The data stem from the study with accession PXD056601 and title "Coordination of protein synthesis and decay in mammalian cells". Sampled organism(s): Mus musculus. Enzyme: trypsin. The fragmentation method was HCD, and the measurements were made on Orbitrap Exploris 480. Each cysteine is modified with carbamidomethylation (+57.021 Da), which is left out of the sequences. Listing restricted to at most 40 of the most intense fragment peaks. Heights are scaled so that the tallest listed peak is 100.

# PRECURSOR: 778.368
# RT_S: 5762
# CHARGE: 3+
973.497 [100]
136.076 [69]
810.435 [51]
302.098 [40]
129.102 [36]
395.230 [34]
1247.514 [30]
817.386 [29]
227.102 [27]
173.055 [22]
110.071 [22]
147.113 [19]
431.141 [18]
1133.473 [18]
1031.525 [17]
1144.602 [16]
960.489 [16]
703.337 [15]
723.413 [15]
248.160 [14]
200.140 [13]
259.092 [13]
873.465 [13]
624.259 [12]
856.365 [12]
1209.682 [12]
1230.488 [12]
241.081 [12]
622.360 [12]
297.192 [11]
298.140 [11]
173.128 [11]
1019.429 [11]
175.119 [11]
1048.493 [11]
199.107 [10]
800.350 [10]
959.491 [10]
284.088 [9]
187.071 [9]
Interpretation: DGEEPAKEYNNIYSTNIFTK (99%)
Elemental formula: C103H153N25O37; Share of listed intensity explained: 77%; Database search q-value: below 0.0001; Source protein: Arylsulfatase B (Arsb, P50429); Protein positions: 199-218
Fragment assignments: 973.497 = y8+, 136.076 = immonium Y, 810.435 = y7+, 302.098 = b3+, 129.102 = y1-H2O+, 395.230 = y3+, 1247.514 = b11+, 227.102 = internal EP, 173.055 = b2+, 147.113 = y1+, 431.141 = b4+, 1133.473 = b10+, 703.337 = internal PAKEYN, 248.160 = y2+, 200.140 = internal AK, 259.092 = internal EE, 624.259 = b11++, 856.365 = b8+, 1230.488 = b11-NH3+, 241.081 = internal EE-H2O, 622.360 = y5+, 297.192 = internal PAK, 298.140 = internal EPA, 1019.429 = b9+, 199.107 = internal EP-CO, 284.088 = b3-H2O+, 187.071 = internal GE